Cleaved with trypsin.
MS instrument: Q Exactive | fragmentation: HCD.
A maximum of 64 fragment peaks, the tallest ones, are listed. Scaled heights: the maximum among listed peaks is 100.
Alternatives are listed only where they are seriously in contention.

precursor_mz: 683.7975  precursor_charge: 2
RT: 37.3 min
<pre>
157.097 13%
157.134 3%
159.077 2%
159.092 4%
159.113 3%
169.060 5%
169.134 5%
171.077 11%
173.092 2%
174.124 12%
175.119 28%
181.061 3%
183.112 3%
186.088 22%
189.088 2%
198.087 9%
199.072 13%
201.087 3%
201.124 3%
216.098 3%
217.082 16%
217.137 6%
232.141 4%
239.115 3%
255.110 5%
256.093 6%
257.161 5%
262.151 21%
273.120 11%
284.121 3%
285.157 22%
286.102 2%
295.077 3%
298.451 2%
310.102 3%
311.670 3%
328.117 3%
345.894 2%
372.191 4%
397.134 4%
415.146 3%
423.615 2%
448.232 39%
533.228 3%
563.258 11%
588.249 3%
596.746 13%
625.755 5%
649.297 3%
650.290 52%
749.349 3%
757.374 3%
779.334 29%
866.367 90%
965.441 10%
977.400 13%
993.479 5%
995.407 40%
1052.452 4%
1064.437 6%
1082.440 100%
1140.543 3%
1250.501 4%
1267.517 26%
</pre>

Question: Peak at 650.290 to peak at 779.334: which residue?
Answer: The peaks are 129.044 apart, matching glutamate (E) with residue mass 129.043.

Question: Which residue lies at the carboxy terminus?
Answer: Arginine, symbol R.

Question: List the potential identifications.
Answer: VGQSESESDWSR
Assignment confidence: 0.99
Competing matches: none

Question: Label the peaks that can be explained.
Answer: 157.097 is b2, 159.092 is imm(W), 175.119 is y1, 186.088 is internal-GQ, 189.088 is internal-SE-28, 198.087 is internal-QS-18, 199.072 is internal-SE-18, 216.098 is internal-QS, 217.082 is internal-SE, 255.110 is internal-GQS-18, 257.161 is a3, 262.151 is y2, 273.120 is internal-GQS, 285.157 is b3, 372.191 is b4, 448.232 is y3, 563.258 is y4, 596.746 is y10-18^2, 625.755 is y11-17^2, 650.290 is y5, 779.334 is y6, 866.367 is y7, 977.400 is y8-18, 995.407 is y8, 1064.437 is y9-18, 1082.440 is y9, 1250.501 is y11-17, 1267.517 is y11

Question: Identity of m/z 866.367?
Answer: m/z 866.367: y7, the last 7 residues (SESDWSR), charge 1+.